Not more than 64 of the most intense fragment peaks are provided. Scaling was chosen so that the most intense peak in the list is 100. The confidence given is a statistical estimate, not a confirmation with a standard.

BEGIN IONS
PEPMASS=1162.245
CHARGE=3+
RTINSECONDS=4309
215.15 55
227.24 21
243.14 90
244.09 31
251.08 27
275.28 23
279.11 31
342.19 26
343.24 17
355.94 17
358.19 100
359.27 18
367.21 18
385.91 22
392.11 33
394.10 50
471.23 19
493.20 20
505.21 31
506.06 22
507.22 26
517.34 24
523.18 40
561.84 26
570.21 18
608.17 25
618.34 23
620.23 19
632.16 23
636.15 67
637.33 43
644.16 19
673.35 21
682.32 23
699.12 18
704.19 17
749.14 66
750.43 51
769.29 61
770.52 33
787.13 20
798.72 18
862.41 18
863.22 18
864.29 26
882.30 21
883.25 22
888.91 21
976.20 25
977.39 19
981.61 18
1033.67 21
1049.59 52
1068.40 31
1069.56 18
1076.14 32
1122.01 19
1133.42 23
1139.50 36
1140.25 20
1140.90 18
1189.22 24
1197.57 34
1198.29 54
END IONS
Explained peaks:
a2: 215.15
b2: 243.14
y2: 275.28
b3: 358.19
b3 isotope: 359.27
y4: 517.34
y15+++ or y10++: 570.21
y16+++ or a5: 608.17
y5: 632.16
b5: 636.15
b6: 749.14
y6: 769.29
b7: 862.41
y7-H2O: 864.29
y7: 882.30
y17++ or b8: 976.20
y8: 981.61
y9: 1068.40
y9 isotope: 1069.56
y19++: 1076.14
y20++: 1133.42
y10: 1139.50
y21++: 1197.57
Assignment: IEDYDLLNDENSIENIVDQIASVIHDNQKK
Posterior probability: 99%
Modifications: none
Elemental formula: C149H238N40O56
Monoisotopic mass: 3483.7005 Da
Bond coverage: 16 of 29
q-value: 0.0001
Protein: Deoxyadenosine/deoxycytidine kinase (dck, P37529)
Position in protein: 188-217
Organism: Bacillus subtilis

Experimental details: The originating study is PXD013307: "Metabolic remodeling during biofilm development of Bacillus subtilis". The origin of the sample is Bacillus subtilis subsp. subtilis NCIB 3610 = ATCC 6051 = DSM 10. Sample conditions: strain: NCIB 3610; material: pellicle biofilm cells; time: 32 h. Proteins were cut into peptides with trypsin. Fragmentation method: HCD. MS2 resolution: low (0.5 m/z tolerance).